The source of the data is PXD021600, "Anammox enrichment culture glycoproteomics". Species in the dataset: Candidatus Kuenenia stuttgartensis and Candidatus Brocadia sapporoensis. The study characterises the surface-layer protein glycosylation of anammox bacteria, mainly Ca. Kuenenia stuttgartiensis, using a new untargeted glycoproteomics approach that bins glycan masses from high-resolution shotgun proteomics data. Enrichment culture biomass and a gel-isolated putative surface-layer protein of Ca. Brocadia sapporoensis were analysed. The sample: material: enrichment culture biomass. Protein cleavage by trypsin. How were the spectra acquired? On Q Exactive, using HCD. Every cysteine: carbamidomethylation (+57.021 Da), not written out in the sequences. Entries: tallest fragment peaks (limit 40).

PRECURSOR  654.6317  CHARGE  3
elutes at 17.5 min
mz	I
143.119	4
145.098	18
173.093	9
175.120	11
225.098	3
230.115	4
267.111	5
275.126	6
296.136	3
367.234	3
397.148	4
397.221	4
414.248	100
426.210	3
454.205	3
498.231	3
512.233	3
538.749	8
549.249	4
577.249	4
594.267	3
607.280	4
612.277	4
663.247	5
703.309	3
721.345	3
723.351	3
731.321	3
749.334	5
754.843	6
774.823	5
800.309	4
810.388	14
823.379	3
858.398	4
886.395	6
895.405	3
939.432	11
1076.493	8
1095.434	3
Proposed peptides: {"TAGSHSAHHHESGHDPAAR": 0.99}
Calculated monoisotopic mass: 1960.8637 Da
Mass error: +4.9 ppm
Matched intensity: 89%
Observed mass: 1960.873 Da
Cleavage: one end was not made by the enzyme
Residues the ladder does not order: T1-A2, S6-A7, G13-D15, P16-A18
Ion assignments: {"145.098": "a2", "173.093": "b2", "175.120": "y1", "225.098": "internal SH", "230.115": "b3", "267.111": "internal HE", "275.126": "internal HH", "296.136": "internal HSA", "397.148": "internal SGHD", "397.221": "y4-NH3", "414.248": "y4", "426.210": "a5", "454.205": "b5", "512.233": "b10²⁺", "538.749": "y10²⁺", "594.267": "b7-H2O", "607.280": "y11²⁺", "612.277": "b7", "721.345": "a8", "723.351": "y7", "731.321": "b8-H2O", "749.334": "b8", "754.843": "y14²⁺", "774.823": "b15²⁺", "810.388": "y8", "823.379": "y15²⁺", "858.398": "a9", "886.395": "b9", "895.405": "y17²⁺", "939.432": "y9", "1076.493": "y10"}